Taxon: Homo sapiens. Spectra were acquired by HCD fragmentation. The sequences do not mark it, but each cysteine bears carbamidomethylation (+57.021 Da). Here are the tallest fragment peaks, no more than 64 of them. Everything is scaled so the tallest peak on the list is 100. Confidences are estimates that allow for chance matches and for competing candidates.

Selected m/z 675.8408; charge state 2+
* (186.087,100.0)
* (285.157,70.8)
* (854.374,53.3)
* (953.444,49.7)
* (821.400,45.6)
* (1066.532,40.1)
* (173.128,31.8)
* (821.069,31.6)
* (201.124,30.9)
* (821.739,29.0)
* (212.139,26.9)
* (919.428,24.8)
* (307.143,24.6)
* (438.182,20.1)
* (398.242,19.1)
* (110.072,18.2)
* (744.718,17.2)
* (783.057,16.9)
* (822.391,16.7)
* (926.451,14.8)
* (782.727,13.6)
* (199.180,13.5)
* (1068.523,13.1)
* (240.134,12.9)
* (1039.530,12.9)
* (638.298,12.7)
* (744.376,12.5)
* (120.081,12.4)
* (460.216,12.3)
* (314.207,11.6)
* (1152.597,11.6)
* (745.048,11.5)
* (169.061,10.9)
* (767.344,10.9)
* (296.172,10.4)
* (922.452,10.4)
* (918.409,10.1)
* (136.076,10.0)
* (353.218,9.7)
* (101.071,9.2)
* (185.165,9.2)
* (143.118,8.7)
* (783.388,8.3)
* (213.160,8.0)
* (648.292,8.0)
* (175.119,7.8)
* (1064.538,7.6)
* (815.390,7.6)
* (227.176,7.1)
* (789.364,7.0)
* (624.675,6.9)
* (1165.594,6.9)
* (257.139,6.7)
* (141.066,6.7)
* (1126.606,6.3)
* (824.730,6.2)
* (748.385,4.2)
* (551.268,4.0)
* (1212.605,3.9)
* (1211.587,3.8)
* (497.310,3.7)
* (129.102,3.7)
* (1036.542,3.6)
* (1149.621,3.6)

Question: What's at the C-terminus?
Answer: Lysine [K].

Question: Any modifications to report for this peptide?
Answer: No.

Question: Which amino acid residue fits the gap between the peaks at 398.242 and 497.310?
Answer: It works out to 99.068, which fits valine (V) (residue mass 99.068).

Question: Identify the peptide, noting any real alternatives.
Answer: ANVLVSESLMCK 0.99

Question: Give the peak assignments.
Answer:
307.143,y2
438.182,y3
551.268,y4
638.298,y5
767.344,y6
854.374,y7
953.444,y8
1066.532,y9
1165.594,y10
186.087,b2
285.157,b3
398.242,b4
497.310,b5
129.102,y1-H2O
169.061,b2-NH3
783.388,b8-NH3
173.128,SL-CO internal
185.165,VL-CO internal
201.124,SL internal
213.160,VL internal